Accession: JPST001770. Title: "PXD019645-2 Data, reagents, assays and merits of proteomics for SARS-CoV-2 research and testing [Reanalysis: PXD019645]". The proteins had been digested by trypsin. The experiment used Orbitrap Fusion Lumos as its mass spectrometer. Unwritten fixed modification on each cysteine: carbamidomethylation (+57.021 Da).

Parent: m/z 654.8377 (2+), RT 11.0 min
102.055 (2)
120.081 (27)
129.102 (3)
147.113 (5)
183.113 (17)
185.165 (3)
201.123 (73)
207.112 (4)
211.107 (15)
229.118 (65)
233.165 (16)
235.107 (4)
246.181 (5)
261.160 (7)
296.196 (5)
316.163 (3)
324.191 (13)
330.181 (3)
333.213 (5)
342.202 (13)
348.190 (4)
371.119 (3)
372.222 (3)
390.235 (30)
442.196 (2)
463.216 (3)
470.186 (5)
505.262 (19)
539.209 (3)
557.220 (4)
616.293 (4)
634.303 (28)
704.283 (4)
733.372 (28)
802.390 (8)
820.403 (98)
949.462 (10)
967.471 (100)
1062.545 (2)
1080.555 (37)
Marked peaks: y1 = 147.113, y2 = 246.181, y3 = 333.213, y4 = 390.235, y5 = 505.262, y6 = 634.303, y7 = 733.372, y8 = 820.403, y9 = 967.471, y10 = 1080.555, b2 = 229.118, b3 = 342.202, y1-H2O = 129.102, y4-H2O = 372.222, y6-H2O = 616.293, y8-H2O = 802.390, y9-H2O = 949.462, y10-H2O = 1062.545, b2-H2O = 211.107, b3-H2O = 324.191, a1 = 102.055, a2 = 201.123, int. FS-CO = 207.112, int. IF-CO = 233.165, int. FS = 235.107, int. IF = 261.160, int. IFS-H2O = 330.181, int. IFS = 348.190, int. FSVE = 463.216, immonium F = 120.081
Peptide call: EVIFSVEDGSVK
Chance of being right: 99%
PTMs: none; Molecular formula: C58H93N13O21; Theoretical neutral mass: 1307.6609 Da; Intensity explained: 93%; Backbone bonds with an ion: 10 of 11; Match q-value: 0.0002; Stretches of unproven order: E1-V2